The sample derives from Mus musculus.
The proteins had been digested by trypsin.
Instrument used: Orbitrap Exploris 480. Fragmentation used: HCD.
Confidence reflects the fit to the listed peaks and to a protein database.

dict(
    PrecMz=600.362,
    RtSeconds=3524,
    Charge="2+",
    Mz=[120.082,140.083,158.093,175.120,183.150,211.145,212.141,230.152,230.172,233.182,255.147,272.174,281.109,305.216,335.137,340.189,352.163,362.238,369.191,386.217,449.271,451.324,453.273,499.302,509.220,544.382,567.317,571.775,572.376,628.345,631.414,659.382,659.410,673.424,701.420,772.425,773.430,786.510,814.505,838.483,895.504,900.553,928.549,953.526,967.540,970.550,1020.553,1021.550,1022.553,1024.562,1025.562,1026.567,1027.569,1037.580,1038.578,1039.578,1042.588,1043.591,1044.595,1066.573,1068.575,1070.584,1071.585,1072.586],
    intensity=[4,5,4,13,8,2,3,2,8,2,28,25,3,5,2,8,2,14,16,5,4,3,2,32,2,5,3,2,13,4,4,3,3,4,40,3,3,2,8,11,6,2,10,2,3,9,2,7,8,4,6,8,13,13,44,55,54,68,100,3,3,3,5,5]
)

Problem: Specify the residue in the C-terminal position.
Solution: That is arginine (R).

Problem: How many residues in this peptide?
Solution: The peptide has 8 residues.

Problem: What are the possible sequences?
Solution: [TMTpro]-GPIEINPR (99%)

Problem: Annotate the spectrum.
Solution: 175.120 = y1, 272.174 = y2, 386.217 = y3, 499.302 = y4, 628.345 = y5, 838.483 = y7, 362.238 = b1, 572.376 = b3, 701.420 = b4, 814.505 = b5, 928.549 = b6, 158.093 = y1-NH3, 255.147 = y2-NH3, 369.191 = y3-NH3, 544.382 = a3, 673.424 = a4, 786.510 = a5, 900.553 = a6, 340.189 = int(PIE), 453.273 = int(PIEI), 567.317 = int(PIEIN), 305.216 = tag ion

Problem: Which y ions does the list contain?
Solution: y1, y2, y3, y4, y5 and y7.